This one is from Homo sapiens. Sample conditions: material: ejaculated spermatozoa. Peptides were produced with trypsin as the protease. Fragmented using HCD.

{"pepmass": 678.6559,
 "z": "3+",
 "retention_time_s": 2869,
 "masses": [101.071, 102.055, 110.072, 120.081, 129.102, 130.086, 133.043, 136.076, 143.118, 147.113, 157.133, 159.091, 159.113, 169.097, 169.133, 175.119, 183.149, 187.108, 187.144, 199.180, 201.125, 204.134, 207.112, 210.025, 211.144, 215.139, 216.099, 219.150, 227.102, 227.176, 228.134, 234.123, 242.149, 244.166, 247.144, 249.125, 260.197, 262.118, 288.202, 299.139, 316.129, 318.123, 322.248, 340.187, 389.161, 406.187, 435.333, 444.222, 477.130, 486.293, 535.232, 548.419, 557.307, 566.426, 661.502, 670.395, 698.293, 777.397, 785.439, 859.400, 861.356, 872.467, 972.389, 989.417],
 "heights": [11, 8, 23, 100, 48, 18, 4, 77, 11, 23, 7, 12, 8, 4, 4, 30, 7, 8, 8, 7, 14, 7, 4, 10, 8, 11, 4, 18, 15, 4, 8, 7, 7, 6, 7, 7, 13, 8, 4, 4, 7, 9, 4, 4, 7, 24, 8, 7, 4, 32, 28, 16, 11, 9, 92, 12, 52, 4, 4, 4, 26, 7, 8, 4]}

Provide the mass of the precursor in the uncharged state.
The neutral mass is 2032.946 Da, from (m/z − 1.00728) × 3.

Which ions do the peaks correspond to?
120.081 F immonium
136.076 Y immonium
698.293 y5
175.119 y1
535.232 y4
861.356 y6
406.187 y3
159.091 W immonium
670.395 b5
557.307 b4
101.071 Q immonium
318.123 y2-NH3
972.389 y7-NH3
262.118 int NF
102.055 E immonium
228.134 int LN
199.180 int IL-CO
234.123 int NF-CO
444.222 b3
316.129 int WE
389.161 y3-NH3
227.176 int IL
989.417 y7
133.043 C(cam) immonium

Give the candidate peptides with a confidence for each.
KWEILNFNQYYEAC[Carbamidomethyl]R
Confidence: 99%

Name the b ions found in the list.
b3, b4 and b5.

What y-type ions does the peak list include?
y1, y3, y4, y5, y6 and y7.

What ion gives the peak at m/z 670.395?
m/z 670.395: b5, the first 5 residues (KWEIL), charge 1+.